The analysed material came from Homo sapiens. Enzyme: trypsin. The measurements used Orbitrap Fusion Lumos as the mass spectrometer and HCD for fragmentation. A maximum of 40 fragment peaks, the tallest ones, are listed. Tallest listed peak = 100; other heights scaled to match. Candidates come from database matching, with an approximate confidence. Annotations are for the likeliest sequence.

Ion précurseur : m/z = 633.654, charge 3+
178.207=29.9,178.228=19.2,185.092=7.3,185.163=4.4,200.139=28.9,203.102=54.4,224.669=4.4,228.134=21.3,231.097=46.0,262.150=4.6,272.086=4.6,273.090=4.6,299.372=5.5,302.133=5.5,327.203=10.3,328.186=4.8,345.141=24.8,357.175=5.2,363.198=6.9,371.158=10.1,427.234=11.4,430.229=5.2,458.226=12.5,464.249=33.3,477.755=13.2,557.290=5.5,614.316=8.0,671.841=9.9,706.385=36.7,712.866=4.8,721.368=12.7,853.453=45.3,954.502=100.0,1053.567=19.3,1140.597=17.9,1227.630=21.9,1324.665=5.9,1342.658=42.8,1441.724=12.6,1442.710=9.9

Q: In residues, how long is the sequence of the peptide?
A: It contains 16 residues.

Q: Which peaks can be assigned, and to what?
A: {"262.15": "y2+", "363.20": "y3+", "464.25": "y4+", "706.39": "y5+", "853.45": "y6+", "427.23": "y6++", "954.50": "y7+", "477.76": "y7++", "1053.57": "y8+", "1140.60": "y9+", "1227.63": "y10+", "614.32": "y10++", "1342.66": "y11+", "671.84": "y11++", "1441.72": "y12+", "721.37": "y12++", "231.10": "b2+", "345.14": "b3+", "458.23": "b4+", "557.29": "b5+", "1324.67": "y11-H2O+", "712.87": "y12-NH3++", "203.10": "a2+", "430.23": "a4+", "200.14": "int NL-CO", "228.13": "int NL", "302.13": "int VDS", "327.20": "int NLV", "328.19": "int LVD", "357.18": "int ENL"}

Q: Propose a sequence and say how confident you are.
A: {"TENLVDSSVTFK[GG]TTSR": 0.99}